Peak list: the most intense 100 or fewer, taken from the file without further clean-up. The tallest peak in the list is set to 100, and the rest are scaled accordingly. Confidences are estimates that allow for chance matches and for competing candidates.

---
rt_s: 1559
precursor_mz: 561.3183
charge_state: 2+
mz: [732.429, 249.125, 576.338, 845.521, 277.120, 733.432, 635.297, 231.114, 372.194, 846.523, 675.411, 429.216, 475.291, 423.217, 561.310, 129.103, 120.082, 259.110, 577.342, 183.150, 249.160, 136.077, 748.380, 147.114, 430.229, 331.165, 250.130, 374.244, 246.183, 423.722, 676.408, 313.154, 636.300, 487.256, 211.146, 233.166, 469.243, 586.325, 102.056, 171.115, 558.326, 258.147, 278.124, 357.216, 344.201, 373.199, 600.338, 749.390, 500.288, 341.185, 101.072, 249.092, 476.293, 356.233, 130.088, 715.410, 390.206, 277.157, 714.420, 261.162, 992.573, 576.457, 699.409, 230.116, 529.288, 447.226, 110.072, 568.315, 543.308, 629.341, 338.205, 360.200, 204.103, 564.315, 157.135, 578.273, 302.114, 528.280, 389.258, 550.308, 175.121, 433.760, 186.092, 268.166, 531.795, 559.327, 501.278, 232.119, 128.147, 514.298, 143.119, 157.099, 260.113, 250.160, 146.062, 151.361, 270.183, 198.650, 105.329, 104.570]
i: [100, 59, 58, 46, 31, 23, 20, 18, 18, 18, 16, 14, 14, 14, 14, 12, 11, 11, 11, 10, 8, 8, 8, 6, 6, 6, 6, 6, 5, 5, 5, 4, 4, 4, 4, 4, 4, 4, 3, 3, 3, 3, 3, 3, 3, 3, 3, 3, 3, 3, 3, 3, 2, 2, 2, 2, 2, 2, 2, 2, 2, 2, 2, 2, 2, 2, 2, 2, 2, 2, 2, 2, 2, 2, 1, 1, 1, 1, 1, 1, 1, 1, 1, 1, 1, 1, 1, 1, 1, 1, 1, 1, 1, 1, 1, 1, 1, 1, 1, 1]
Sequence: EFLGVTTQVK - 99%
Formula: C51H84N12O16
Error: +8.2 ppm
Share of listed intensity explained: 76%
Bond coverage: 9 of 9
Observed mass: 1120.622 Da
Fragment matches: 732.429 is y7; 249.125 is a2; 576.338 is y5; 845.521 is y8; 277.120 is b2; 733.432 is y7 iso1; 372.194 is b3-H2O; 846.523 is y8 iso1; 675.411 is y6; 429.216 is b4-H2O; 475.291 is y4; 129.103 is y1-H2O; 120.082 is Imm-F; 259.110 is b2-H2O; 577.342 is y5 iso1; 748.380 is b7; 147.114 is y1; 430.229 is internal VTTQ; 331.165 is internal TTQ; 250.130 is a2 iso1; 374.244 is y3; 246.183 is y2; 676.408 is y6 iso1; 313.154 is internal TTQ-H2O; 233.166 is internal FL-CO; 102.056 is a1; 171.115 is internal LG; 558.326 is y5-H2O; 258.147 is internal GVT; 278.124 is b2 iso1; 357.216 is y3-NH3; 373.199 is b3-H2O iso1; 101.072 is Imm-Q; 476.293 is y4 iso1; 356.233 is y3-H2O; 130.088 is y1-NH3; 715.410 is y7-NH3; 390.206 is b3; 714.420 is y7-H2O; 261.162 is internal FL; 992.573 is y9; 230.116 is internal TQ; 447.226 is b4; 629.341 is b6-H2O; 338.205 is y6++; 528.280 is b5-H2O; 559.327 is y5-H2O iso1; 143.119 is internal LG-CO; 157.099 is internal GV; 260.113 is b2-H2O iso1; 270.183 is internal LGV

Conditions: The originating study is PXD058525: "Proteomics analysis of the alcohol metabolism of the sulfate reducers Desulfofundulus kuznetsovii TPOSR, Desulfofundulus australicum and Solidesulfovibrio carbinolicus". The sample: material: cells; genotype: wild type; treatment: electron donor: methanol; dose: 20 mM; medium: sulfate basal medium with cobalt and vitamin B12; time: mid-exponential phase. Cleaved with trypsin. Instrument = Orbitrap Exploris 480; fragmentation = HCD.